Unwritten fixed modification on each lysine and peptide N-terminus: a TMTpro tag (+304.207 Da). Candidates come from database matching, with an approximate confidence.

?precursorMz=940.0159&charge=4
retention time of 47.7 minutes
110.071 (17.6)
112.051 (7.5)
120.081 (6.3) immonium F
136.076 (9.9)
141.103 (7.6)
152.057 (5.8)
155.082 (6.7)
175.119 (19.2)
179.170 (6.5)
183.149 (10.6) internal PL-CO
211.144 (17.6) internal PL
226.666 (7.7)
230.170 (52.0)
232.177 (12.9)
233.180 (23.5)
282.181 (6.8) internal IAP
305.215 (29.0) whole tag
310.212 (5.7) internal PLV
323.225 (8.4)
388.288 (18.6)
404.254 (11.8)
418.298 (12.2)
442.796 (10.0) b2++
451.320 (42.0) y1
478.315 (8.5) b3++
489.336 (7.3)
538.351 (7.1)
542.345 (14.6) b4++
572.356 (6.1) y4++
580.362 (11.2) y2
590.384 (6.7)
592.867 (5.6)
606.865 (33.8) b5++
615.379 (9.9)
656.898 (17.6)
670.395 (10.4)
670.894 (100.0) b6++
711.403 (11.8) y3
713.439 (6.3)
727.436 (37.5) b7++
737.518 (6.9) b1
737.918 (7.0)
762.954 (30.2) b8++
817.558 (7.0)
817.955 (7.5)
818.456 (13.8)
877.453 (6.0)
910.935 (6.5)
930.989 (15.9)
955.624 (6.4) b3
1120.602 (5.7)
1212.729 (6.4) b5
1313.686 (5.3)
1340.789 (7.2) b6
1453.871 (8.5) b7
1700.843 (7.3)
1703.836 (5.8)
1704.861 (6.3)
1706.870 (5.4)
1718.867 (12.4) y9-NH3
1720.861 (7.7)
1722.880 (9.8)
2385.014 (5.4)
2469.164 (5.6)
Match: KFAQEQIAPLVSTM[Oxidation]DENSKMEK
Confidence in the match: 0.98
Formula: C140[13C]28H278N32[15N]8O50S2 | Theoretical neutral mass: 3756.0584 Da | Cleavages seen: 12 of 21 | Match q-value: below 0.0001 | From protein: Short/branched chain specific acyl-CoA dehydrogenase, mitochondrial (ACADSB, P45954) | Taxon: Homo sapiens | Order taken from the database: P9-S18

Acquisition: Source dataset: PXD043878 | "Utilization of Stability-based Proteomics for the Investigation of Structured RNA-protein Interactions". Taxonomy: Homo sapiens. Recorded for this sample: strain: LNCaP; material: nuclear lysate. The enzyme used for digestion was trypsin. Mass spectrometer: Orbitrap Exploris 480. Fragmentation method: HCD.